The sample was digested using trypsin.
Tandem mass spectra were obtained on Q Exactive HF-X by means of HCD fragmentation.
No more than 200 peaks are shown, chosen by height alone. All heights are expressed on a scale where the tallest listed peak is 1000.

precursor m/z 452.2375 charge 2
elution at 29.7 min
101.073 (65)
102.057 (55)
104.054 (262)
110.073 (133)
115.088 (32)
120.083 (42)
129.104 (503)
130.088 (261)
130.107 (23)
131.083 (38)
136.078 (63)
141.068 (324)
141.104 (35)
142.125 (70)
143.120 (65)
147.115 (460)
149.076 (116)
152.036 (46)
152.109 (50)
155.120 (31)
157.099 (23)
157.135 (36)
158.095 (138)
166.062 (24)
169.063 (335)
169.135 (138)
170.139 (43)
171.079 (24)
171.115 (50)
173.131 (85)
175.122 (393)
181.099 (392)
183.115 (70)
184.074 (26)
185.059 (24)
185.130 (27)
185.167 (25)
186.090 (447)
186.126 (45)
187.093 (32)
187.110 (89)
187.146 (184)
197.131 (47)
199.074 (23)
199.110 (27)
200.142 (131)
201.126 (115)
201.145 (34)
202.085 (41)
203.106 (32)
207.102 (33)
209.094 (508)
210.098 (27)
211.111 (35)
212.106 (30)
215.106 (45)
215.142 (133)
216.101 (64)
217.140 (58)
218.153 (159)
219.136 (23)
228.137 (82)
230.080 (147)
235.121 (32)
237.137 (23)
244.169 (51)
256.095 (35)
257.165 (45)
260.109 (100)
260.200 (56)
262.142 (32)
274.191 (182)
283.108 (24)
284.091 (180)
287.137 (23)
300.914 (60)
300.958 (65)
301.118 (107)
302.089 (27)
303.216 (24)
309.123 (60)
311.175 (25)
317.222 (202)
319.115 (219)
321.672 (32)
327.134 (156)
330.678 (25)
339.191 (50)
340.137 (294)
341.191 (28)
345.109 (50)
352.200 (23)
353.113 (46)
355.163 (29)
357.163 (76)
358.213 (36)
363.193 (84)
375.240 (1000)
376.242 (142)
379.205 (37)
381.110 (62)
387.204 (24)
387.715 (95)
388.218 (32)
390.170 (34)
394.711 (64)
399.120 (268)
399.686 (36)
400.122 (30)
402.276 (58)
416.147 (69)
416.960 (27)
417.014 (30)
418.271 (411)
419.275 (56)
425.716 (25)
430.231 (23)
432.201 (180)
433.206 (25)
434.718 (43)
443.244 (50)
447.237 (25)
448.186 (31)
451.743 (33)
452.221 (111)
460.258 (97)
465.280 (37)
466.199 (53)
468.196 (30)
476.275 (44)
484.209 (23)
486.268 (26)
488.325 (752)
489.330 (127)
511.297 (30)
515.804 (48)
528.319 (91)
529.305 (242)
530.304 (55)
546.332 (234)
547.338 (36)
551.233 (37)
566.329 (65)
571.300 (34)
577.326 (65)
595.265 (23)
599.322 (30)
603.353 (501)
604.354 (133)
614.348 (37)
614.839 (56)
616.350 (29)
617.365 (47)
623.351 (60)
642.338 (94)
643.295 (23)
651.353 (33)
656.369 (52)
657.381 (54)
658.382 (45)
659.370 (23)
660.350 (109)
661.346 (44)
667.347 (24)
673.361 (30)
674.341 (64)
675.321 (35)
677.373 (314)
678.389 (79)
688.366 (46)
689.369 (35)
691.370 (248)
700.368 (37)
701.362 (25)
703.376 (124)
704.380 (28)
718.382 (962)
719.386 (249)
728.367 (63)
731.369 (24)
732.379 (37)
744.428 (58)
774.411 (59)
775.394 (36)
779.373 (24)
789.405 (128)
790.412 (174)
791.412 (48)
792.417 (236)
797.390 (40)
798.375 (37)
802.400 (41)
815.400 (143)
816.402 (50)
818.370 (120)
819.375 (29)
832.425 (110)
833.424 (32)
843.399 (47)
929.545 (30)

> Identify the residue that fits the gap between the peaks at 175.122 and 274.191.
It works out to 99.069, which fits valine (V) (residue mass 99.068).

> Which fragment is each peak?
175.122	y1
274.191	y2
375.240	y3
488.325	y4
603.353	y5
718.382	y6
832.425	y7
186.090	b2
301.118	b3
416.147	b4
257.165	y2-NH3
358.213	y3-NH3
700.368	y6-H2O
701.362	y6-NH3
815.400	y7-NH3
169.063	b2-NH3
283.108	b3-H2O
284.091	b3-NH3
399.120	b4-NH3
158.095	a2
345.109	internal NDD
187.093	b2 13C
376.242	y3 13C
400.122	b4-NH3 13C
489.330	y4 13C
604.354	y5 13C
719.386	y6 13C
816.402	y7-NH3 13C
833.424	y7 13C

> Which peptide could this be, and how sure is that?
{"ANDDITVR": 0.99}

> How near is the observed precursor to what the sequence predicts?
The calculated m/z equals 452.2302; accordingly, the error equals +16.2 ppm.

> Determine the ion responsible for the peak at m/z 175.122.
m/z: 175.122 | Ion: y1 | Description: the last residue (R), charge 1+

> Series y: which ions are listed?
y1, y2, y3, y4, y5, y6 and y7.